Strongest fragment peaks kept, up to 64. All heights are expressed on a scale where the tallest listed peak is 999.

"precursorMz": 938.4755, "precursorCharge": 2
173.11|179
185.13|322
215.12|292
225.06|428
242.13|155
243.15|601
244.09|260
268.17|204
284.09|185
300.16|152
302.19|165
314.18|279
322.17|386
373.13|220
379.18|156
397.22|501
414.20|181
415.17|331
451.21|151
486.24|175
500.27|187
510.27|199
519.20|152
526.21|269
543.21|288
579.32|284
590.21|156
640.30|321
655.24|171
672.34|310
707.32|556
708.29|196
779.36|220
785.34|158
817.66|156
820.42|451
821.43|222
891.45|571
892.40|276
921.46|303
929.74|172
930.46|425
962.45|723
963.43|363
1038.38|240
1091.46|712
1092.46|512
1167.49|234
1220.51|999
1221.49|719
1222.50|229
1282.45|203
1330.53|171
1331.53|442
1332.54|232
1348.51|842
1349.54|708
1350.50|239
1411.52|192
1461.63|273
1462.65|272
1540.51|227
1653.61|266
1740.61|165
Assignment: LEATLQEEAAIQQEHR(+10.01) (99%)
Modified residues: a heavy SILAC label on R16 | Calculated mass: 1874.9362 Da | Precursor mass error: +0.1 ppm | Matched intensity: 66% | Observed mass: 1874.936 Da
Peaks accounted for: [(185.13, "y1"), (215.12, "a2"), (225.06, "b2-H2O"), (243.15, "b2"), (314.18, "b3"), (322.17, "y2"), (397.22, "b4-H2O"), (415.17, "b4"), (451.21, "y3"), (500.27, "a5"), (510.27, "b5-H2O"), (579.32, "y4"), (707.32, "y5"), (708.29, "y5 iso1"), (785.34, "b7"), (817.66, "y14^2"), (820.42, "y6"), (821.43, "y6 iso1"), (891.45, "y7"), (892.40, "y7 iso1"), (929.74, "precursor-H2O^2"), (930.46, "precursor-NH3^2"), (962.45, "y8"), (963.43, "y8 iso1"), (1091.46, "y9"), (1092.46, "y9 iso1"), (1220.51, "y10"), (1221.49, "y10 iso1"), (1330.53, "y11-H2O"), (1348.51, "y11"), (1349.54, "y11 iso1"), (1461.63, "y12"), (1462.65, "y12 iso1")]

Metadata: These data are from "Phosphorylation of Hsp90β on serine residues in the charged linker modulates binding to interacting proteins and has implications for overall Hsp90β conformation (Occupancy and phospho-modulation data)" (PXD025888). Derived from Homo sapiens. The measurements were made on Orbitrap Fusion. Fragments were measured at unit resolution, so match them within 0.5 m/z.